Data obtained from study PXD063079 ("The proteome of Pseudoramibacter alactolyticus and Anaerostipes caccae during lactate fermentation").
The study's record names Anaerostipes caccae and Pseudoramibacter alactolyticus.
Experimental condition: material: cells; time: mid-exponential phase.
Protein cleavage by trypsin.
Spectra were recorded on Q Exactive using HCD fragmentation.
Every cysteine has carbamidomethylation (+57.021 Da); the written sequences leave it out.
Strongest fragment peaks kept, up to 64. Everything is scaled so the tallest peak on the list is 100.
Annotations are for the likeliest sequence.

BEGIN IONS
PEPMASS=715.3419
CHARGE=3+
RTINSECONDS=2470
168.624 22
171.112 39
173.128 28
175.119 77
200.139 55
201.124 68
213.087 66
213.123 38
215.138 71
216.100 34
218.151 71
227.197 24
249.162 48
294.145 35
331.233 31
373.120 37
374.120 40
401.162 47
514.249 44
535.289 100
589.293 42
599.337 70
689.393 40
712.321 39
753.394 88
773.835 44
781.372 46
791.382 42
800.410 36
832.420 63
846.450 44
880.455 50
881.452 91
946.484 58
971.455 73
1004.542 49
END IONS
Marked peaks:
y2 +AK	218.151
y3 +I	331.233
y6 +FM(+15.99)Q	753.394
y7 +Q	881.452
b5	599.337
b8 +PDC	971.455
y2-H2O	200.139
y2-NH3	201.124
y5-NH3	589.293
y6-CH4SO	689.393
internal PDC	373.120
Call: LKEDLPDCYEQFM(+15.99)QIAK
How sure: probable, 90%
Modifications: oxidation on M13
Bonds covered: 6 of 16
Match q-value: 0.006
Protein: Pyruvate, phosphate dikinase (ppdK, B0MAG9)
Protein positions: 294-310
Observed mass: 2143.004 Da